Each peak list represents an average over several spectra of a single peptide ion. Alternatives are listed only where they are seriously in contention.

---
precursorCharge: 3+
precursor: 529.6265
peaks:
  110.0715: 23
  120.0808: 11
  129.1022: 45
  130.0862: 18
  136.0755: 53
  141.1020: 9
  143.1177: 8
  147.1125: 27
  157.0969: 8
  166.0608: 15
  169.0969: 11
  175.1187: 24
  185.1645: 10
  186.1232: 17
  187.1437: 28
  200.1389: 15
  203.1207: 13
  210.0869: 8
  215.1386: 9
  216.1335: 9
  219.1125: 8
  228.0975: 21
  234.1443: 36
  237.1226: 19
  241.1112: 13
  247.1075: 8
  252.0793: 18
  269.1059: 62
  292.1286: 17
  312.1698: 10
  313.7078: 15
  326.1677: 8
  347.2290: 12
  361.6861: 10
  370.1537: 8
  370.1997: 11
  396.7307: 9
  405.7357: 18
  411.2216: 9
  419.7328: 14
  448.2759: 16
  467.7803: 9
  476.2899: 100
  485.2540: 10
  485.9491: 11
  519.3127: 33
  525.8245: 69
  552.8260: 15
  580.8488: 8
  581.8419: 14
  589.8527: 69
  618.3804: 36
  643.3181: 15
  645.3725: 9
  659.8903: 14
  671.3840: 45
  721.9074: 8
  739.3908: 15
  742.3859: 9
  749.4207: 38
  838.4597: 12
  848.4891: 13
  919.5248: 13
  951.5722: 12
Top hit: GSTYQVPVEVRPVR (very strong)
Modified residues: none | Theoretical neutral mass: 1585.8576 Da | Share of listed intensity explained: 36% | Bond coverage: 8 of 13 | Protein match: Small ribosomal subunit protein uS7 (rpsG, P02359) | Species: Escherichia coli | Residues the ladder does not order: G1-S2, P7-E9, V10-R11, P12-V13
Fragment annotation:
* 175.1187 = y1+ +R
* 186.1232 = y3++ +PV
* 313.7078 = y5++ +VR
* 951.5722 = y8+ +PVE
* 476.2899 = y8++
* 525.8245 = y9++ +V
* 589.8527 = y10++ +Q
* 671.3840 = y11++ +Y
* 721.9074 = y12++ +T
* 467.7803 = y8-NH3++
* 580.8488 = y10-H2O++
* 228.0975 = b3-H2O+
* 326.1677 = int PVE
* 136.0755 = immonium Y

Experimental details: organism=Escherichia coli. Fragmentation by HCD.